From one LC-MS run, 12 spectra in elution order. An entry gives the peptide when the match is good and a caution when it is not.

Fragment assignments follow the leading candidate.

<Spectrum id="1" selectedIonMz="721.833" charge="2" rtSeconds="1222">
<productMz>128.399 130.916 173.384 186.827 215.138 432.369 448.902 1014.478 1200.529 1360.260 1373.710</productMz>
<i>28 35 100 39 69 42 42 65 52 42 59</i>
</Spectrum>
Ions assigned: [(1014.478, "y9+"), (1200.529, "y11+"), (215.138, "a2+")]
Putative peptide: EIGEALC(+57.02)EEGHAK
Confidence: low, 60%

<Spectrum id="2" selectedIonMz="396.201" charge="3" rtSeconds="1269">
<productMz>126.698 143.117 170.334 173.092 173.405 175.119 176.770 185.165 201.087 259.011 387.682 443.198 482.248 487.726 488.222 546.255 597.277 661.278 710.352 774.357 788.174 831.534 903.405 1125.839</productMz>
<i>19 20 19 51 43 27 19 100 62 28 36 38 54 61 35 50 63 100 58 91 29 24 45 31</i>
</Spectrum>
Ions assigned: [(175.119, "y1+"), (546.255, "y4+"), (661.278, "y5+"), (774.357, "y6+"), (387.682, "y6++"), (903.405, "y7+"), (487.726, "y8++"), (482.248, "y4-CH4SO+"), (597.277, "y5-CH4SO+"), (443.198, "y7-H2O++"), (185.165, "a2+"), (173.092, "int AE-CO"), (201.087, "int AE")]
Putative peptide: IVAELDSM(+15.99)HR
Confidence: high, 99%
Molecular formula: C49H83N15O17S | Calculated monoisotopic mass: 1185.5812 Da

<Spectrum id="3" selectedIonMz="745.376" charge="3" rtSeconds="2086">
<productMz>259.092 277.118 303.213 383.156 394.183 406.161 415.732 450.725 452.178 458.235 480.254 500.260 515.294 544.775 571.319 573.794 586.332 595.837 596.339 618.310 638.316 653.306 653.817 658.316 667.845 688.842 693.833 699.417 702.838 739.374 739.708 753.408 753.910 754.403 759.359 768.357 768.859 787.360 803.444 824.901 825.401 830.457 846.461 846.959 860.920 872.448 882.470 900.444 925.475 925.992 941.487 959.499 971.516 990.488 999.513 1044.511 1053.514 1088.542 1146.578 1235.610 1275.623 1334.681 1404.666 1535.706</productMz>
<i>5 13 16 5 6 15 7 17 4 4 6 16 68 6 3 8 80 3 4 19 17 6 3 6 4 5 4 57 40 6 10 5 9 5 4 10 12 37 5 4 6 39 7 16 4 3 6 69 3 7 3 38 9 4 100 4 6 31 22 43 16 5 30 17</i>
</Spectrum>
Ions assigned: [(303.213, "y2+"), (515.294, "y4+"), (586.332, "y5+"), (699.417, "y6+"), (830.457, "y7+"), (415.732, "y7++"), (959.499, "y8+"), (480.254, "y8++"), (1088.542, "y9+"), (544.775, "y9++"), (1235.610, "y10+"), (618.310, "y10++"), (1334.681, "y11+"), (667.845, "y11++"), (658.316, "b6+"), (787.360, "b7+"), (394.183, "b7++"), (900.444, "b8+"), (450.725, "b8++"), (999.513, "b9+"), (500.260, "b9++"), (1146.578, "b10+"), (573.794, "b10++"), (1275.623, "b11+"), (638.316, "b11++"), (1404.666, "b12+"), (702.838, "b12++"), (1535.706, "b13+"), (768.357, "b13++"), (824.901, "b14++"), (1044.511, "b18++"), (941.487, "y8-H2O+"), (693.833, "b12-H2O++"), (759.359, "b13-H2O++"), (872.448, "a8+"), (971.516, "a9+"), (739.374, "prec-H2O+++"), (739.708, "prec-NH3+++"), (259.092, "int EE"), (277.118, "int FE"), (406.161, "int FEE"), (768.859, "b13++ iso1"), (825.401, "b14++ iso1")]
Putative peptide: VRESGEELVFEEMLAPDRK
Confidence: high, 99%
Molecular formula: C96H156N26O33S | Calculated monoisotopic mass: 2233.1049 Da

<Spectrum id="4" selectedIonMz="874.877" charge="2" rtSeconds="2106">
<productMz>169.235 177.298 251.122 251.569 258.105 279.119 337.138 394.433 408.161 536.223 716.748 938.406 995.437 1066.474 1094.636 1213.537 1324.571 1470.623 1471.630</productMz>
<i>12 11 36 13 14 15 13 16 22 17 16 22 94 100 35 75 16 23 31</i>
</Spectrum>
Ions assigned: [(938.406, "y8+"), (995.437, "y9+"), (1066.474, "y10+"), (1213.537, "y11+"), (1470.623, "y13+"), (279.119, "b2+"), (408.161, "b3+"), (536.223, "b4+"), (1324.571, "y12-NH3+"), (251.122, "a2+"), (1471.630, "y13+ iso1")]
Putative peptide: MFEQFAGGDEEFVDK
Confidence: fairly high, 90%
Molecular formula: C78H109N17O27S | Calculated monoisotopic mass: 1747.7400 Da

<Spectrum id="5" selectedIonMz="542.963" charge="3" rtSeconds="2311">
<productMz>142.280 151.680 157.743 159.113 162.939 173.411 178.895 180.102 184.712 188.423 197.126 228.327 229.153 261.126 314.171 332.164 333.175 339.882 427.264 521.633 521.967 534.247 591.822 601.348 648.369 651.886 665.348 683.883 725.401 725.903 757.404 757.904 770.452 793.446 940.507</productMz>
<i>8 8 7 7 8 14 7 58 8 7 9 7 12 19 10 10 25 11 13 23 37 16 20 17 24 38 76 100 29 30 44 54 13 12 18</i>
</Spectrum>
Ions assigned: [(665.348, "y5+"), (333.175, "y5++"), (793.446, "y6+"), (940.507, "y7+"), (591.822, "y9++"), (648.369, "y10++"), (683.883, "y11++"), (757.404, "y12++"), (261.126, "b2+"), (332.164, "b3+"), (601.348, "y5-CH4SO+"), (651.886, "y11-CH4SO++"), (725.401, "y12-CH4SO++"), (770.452, "b7-CH4SO+"), (521.633, "prec-CH4SO+++"), (314.171, "int ALE"), (521.967, "prec-CH4SO+++ iso1"), (725.903, "y12-CH4SO++ iso1"), (757.904, "y12++ iso1")]
Putative peptide: LM(+15.99)ALELFKPFVM(+15.99)R
Confidence: high, 99%
Molecular formula: C76H123N17O18S2 | Calculated monoisotopic mass: 1625.8673 Da

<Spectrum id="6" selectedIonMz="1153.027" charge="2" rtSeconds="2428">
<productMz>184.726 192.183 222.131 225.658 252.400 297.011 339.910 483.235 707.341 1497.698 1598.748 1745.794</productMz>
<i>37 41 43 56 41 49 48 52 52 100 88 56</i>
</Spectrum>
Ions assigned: [(1497.698, "y12+"), (1598.748, "y13+"), (1745.794, "y14+"), (707.341, "b5+"), (483.235, "int HFTP")]
Putative peptide: FQFHFTPTYSSWMNQVER
Confidence: low, 60%

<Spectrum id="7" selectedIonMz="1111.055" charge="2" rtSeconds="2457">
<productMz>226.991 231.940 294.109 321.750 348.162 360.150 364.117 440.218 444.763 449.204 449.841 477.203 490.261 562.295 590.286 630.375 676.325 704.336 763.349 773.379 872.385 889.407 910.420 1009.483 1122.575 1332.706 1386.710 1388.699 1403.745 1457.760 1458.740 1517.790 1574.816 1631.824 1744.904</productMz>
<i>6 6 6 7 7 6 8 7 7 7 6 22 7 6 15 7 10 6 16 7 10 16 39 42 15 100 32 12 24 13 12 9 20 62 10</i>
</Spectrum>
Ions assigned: [(676.325, "y6+"), (763.349, "y7+"), (910.420, "y8+"), (1009.483, "y9+"), (1122.575, "y10+"), (1332.706, "y12+"), (1403.745, "y13+"), (1517.790, "y14+"), (1574.816, "y15+"), (1631.824, "y16+"), (1744.904, "y17+"), (348.162, "b3+"), (477.203, "b4+"), (590.286, "b5+"), (704.336, "b7+"), (889.407, "b9+"), (1386.710, "y13-NH3+"), (872.385, "b9-NH3+"), (449.204, "a4+"), (562.295, "a5+"), (364.117, "int SM(+15.99)E")]
Putative peptide: LSM(+15.99)ELGGNAPLIVFSDADLDK
Confidence: high, 99%
Molecular formula: C97H157N23O34S | Calculated monoisotopic mass: 2220.0984 Da

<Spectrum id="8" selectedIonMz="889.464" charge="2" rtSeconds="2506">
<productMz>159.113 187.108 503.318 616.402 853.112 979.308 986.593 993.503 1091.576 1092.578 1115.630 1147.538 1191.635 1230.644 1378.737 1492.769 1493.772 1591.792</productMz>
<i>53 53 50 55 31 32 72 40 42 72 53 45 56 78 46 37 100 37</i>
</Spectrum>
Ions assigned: [(503.318, "y5+"), (616.402, "y6+"), (986.593, "y10+"), (1115.630, "y11+"), (1230.644, "y12+"), (1492.769, "y14+"), (1591.792, "y15+"), (187.108, "b2+"), (159.113, "a2+")]
Putative peptide: SVVDFDEGDVVIGTVVK
Confidence: fairly high, 90%
Molecular formula: C79H128N18O28 | Calculated monoisotopic mass: 1776.9145 Da

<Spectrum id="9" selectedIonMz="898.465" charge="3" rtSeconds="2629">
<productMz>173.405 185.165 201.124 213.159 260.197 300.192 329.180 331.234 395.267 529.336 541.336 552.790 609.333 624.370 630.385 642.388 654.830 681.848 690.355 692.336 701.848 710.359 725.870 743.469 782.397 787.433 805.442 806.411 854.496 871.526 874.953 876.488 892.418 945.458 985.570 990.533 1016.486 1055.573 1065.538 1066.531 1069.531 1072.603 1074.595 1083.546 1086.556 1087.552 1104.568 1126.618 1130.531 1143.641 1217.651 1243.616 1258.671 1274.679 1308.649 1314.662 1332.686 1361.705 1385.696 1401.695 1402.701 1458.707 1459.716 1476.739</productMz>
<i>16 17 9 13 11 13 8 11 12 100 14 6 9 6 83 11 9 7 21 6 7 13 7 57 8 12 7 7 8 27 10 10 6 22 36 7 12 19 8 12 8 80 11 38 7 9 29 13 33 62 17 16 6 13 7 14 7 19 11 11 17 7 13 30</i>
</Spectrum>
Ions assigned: [(260.197, "y2+"), (331.234, "y3+"), (529.336, "y5+"), (630.385, "y6+"), (743.469, "y7+"), (871.526, "y8+"), (985.570, "y9+"), (1072.603, "y10+"), (1143.641, "y11+"), (1274.679, "y12+"), (1361.705, "y13+"), (1476.739, "y14+"), (213.159, "b2+"), (300.192, "b3+"), (541.336, "b5+"), (642.388, "b6+"), (805.442, "b7+"), (876.488, "b8+"), (990.533, "b9+"), (1104.568, "b10+"), (1217.651, "b11+"), (1332.686, "b12+"), (854.496, "y8-NH3+"), (1055.573, "y10-NH3+"), (1126.618, "y11-NH3+"), (1459.716, "y14-NH3+"), (395.267, "b4-H2O+"), (624.370, "b6-H2O+"), (787.433, "b7-H2O+"), (1086.556, "b10-H2O+"), (1087.552, "b10-NH3+"), (1314.662, "b12-H2O+"), (1401.695, "b13-H2O+"), (1402.701, "b13-NH3+"), (185.165, "a2+"), (201.124, "int IS"), (329.180, "int SLQ")]
Putative peptide: VISLQTYANNIDSMASNQITPTAIK
Confidence: high, 99%
Molecular formula: C116H193N31O40S | Calculated monoisotopic mass: 2692.3742 Da

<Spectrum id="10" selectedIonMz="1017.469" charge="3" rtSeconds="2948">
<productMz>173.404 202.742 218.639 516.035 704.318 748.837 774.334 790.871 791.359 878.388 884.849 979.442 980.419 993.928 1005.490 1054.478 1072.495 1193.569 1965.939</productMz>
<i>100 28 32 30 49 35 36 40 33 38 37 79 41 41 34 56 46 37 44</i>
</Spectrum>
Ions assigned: [(704.318, "y7+"), (791.359, "y8+"), (878.388, "y9+"), (979.442, "y10+"), (1193.569, "y12+"), (774.334, "y8-NH3+"), (1054.478, "b9-H2O+"), (790.871, "b14-NH3++")]
Putative peptide: (-17.03)-QHGFFEIETPVVETMETLTSSGAGENEK
Confidence: low, 60%

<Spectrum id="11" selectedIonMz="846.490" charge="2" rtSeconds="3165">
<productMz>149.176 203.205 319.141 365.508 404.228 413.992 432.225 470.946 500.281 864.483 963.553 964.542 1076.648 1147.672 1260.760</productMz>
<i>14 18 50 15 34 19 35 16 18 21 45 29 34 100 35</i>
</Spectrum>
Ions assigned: [(864.483, "y8+"), (963.553, "y9+"), (1076.648, "y10+"), (1147.672, "y11+"), (1260.760, "y12+"), (319.141, "b3+"), (432.225, "b4+"), (404.228, "a4+")]
Putative peptide: FGNLIAIVTGDFLLAK
Confidence: fairly high, 90%
Molecular formula: C81H130N18O21 | Calculated monoisotopic mass: 1690.9658 Da

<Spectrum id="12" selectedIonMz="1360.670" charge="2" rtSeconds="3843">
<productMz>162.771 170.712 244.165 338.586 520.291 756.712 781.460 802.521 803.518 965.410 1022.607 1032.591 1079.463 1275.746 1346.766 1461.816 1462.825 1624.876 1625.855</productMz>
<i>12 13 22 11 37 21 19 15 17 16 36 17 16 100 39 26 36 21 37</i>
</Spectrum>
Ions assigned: [(244.165, "y2+"), (781.460, "y8+"), (1022.607, "y11+"), (1275.746, "y14+"), (1346.766, "y15+"), (1461.816, "y16+"), (1624.876, "y17+"), (1462.825, "y16+ iso1")]
Putative peptide: LIDDMFETMYDAPGVGLAGPQVGVPK
Confidence: fairly high, 90%
Molecular formula: C122H190N28O38S2 | Calculated monoisotopic mass: 2719.3237 Da

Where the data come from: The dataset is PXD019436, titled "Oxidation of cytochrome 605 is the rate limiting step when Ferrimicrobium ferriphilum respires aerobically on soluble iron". The biological material was derived from Ferrimicrobium acidiphilum DSM 19497. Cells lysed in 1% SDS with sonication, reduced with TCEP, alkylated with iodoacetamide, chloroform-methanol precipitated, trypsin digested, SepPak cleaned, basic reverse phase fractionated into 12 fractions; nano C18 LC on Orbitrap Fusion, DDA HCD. Recorded for this sample: strain: DSM 19497; material: cells. Protease used: trypsin. Instrument: Orbitrap Fusion, HCD.